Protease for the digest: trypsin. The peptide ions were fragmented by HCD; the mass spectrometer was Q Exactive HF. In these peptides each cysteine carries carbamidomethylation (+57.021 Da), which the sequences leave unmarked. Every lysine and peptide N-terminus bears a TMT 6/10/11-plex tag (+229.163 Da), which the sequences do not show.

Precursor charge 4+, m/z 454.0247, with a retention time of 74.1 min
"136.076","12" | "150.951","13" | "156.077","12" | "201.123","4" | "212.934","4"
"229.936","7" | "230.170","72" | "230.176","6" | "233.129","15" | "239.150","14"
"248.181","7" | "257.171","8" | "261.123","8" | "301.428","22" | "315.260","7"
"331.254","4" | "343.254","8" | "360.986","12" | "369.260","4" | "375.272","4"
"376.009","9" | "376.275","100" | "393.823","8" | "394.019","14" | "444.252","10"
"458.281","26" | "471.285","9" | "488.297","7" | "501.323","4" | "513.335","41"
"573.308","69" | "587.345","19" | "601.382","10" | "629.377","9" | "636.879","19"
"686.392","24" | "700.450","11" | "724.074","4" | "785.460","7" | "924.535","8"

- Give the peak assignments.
  376.275 = y1 +K; 513.335 = y2 +H; 257.171 = y2(2+); 343.254 = b1 +L; 458.281 = b2 +D; 573.308 = b3 +D; 686.392 = b4 +L; 785.460 = b5 +V; 471.285 = b6(2+) +R; 924.535 = b6-NH3; 315.260 = a1; 233.129 = int PY-CO; 261.123 = int PY; 369.260 = int LVR; 136.076 = Y immonium; 230.170 = cleaved tag

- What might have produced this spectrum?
  #1 LDDLVRPYVHK [0.99]

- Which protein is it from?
  Splicing factor 3B subunit 1 (Sf3b1, Q99NB9), residues 563 to 573.

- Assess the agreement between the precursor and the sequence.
  By calculation the m/z is 454.0239, which means an error of +1.8 ppm.

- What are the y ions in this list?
  y1 and y2.

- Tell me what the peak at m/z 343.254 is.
  Peak m/z 343.254 -> b1: the first residue (L), charge 1+.